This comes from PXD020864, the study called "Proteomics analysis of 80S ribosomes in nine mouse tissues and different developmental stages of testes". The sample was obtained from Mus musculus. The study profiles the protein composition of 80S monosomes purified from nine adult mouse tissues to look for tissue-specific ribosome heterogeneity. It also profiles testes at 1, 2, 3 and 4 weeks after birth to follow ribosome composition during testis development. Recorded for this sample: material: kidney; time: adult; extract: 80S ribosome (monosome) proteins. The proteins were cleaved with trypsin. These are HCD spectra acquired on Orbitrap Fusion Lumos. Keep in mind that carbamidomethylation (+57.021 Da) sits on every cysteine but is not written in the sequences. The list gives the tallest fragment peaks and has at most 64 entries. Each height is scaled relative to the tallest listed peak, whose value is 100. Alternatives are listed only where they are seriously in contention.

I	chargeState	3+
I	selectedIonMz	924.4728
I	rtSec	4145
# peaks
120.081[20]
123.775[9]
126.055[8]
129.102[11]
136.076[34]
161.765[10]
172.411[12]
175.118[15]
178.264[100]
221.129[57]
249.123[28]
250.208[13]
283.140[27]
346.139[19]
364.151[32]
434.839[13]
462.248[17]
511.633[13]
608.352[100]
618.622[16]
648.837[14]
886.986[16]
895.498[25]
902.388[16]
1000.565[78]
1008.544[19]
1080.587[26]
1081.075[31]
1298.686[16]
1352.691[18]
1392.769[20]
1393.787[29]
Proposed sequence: TFDTFCPLGPALVTKDTIADPHNLK
Conf.: 90%
Modified residues: only the fixed ones; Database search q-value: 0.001; Protein: Oxaloacetate tautomerase Fahd2a, mitochondrial (Fahd2a, Q3TC72); Organism: Mus musculus; Observed mass: 2770.397 Da
Peaks accounted for:
120.081	Imm-F
129.102	y(1)-H2O+
221.129	a(2)+
249.123	b(2)+
346.139	b(3)-H2O+
364.151	b(3)+
462.248	int(PHNL)
608.352	y(5)+
886.986	y(17)-NH3++
895.498	y(17)++
1000.565	y(19)++
1008.544	y(9)+
1080.587	y(20)++
1352.691	y(12)+